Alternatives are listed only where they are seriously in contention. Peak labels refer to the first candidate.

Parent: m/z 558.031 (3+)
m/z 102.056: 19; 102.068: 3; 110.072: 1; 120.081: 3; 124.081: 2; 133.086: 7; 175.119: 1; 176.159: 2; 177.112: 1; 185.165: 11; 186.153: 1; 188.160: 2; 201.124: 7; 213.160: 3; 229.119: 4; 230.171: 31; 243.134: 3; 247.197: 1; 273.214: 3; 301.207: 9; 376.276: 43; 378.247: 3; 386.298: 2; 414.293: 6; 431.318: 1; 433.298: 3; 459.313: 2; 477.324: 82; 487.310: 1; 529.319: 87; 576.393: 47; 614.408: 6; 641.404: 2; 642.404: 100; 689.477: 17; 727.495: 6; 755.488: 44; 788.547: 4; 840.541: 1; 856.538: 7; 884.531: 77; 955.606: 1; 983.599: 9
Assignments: y1+ +K[TMT6plex] 376.276, y2+ +T 477.324, y3+ +V 576.393, y4+ +L 689.477, y5+ +V 788.547, b1+ +[TMT6plex]-A 301.207, b2+ +L 414.293, b3+ +D 529.319, b4+ +L 642.404, b5+ +I 755.488, b6+ +E 884.531, b7+ +V 983.599, y2-H2O+ 459.313, a1+ 273.214, a2+ 386.298, a4+ 614.408, a5+ 727.495, a6+ 856.538, a7+ 955.606, int(VL-CO) 185.165, int(VT) 201.124, int(VL) 213.160, int(LD) 229.119, int(IE) 243.134, Imm-E 102.056, whole tag 230.171
Sequence: [TMT6plex]-ALDLIEVLVTK[TMT6plex] - 99%
Formula: C72[13C]8H140N14[15N]2O21; Explained intensity: 95%; Backbone bonds with an ion: 10 of 10; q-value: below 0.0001; Protein match: Myb-binding protein 1A (Mybbp1a, Q7TPV4); Taxon: Mus musculus; Neutral mass: 1671.071 Da

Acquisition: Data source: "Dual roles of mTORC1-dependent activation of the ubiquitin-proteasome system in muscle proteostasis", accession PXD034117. The analysed material came from Mus musculus. Sample conditions: material: skeletal muscle. The protease used was trypsin. Analysis was carried out on Q Exactive HF.